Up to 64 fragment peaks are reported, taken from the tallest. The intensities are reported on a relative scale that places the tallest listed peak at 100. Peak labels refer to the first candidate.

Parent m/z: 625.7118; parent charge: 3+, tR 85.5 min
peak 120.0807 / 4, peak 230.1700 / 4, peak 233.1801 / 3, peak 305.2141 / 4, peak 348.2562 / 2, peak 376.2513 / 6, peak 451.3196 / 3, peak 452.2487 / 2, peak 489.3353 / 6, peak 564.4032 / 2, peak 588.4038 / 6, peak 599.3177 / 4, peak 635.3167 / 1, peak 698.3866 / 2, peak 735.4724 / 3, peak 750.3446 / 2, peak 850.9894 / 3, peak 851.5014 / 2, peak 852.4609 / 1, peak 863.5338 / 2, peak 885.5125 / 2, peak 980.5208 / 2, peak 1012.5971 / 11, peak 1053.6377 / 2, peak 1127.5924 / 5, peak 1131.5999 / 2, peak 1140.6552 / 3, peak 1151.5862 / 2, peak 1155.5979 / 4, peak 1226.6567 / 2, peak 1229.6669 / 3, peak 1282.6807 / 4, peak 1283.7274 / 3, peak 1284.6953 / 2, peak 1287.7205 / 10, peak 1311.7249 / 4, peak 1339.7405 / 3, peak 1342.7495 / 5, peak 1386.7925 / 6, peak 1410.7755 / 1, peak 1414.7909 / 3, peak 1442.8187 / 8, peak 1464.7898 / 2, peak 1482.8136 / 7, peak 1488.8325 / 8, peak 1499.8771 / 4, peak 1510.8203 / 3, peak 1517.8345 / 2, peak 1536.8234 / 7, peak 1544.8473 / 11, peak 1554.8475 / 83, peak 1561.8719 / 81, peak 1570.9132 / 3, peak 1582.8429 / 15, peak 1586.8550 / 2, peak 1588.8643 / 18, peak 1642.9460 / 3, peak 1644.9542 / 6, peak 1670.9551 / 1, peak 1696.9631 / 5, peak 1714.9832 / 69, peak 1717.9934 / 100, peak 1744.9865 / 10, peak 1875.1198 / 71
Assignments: 451.3196 [y(1)]; 564.4032 [y(2)]; 1012.5971 [y(6)]; 1140.6552 [y(7)]; 1287.7205 [y(8)]; 1386.7925 [y(9)]; 1499.8771 [y(10)]; 376.2513 [b(1)]; 489.3353 [b(2)]; 588.4038 [b(3)]; 735.4724 [b(4)]; 863.5338 [b(5)]; 1311.7249 [b(9)]; 348.2562 [a(1)]; 1283.7274 [a(9)]; 1875.1198 [precursor]; 120.0807 [Imm-F]; 305.2141 [intact tag]
Best hit: [TMTpro]-ALVFQPVTELK[TMTpro] + a sodium ion in place of a proton (+21.982 Da) (site open)
Conf.: 40%
Not ruled out: other (confidence 60%)
Precursor neutral mass: 1874.114 Da

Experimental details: In terms of species, the sample is from Rattus norvegicus. Young adult (8 weeks) and aged (70 weeks) rats received ethanol or water by gavage every other day ten times, then were tested for spatial memory and behavioral flexibility. Hippocampal proteomes and phosphoproteomes were compared between ethanol- and water-treated rats within each age group using TMTpro multiplexing, with one plex per age group fractionated into many runs. Sample conditions: material: hippocampus; time: aged (70 weeks old at start); tmt mix: ethanol gavage and water gavage rats; fraction: 16. Enzyme: trypsin. Mass spectrometer used: Q Exactive HF.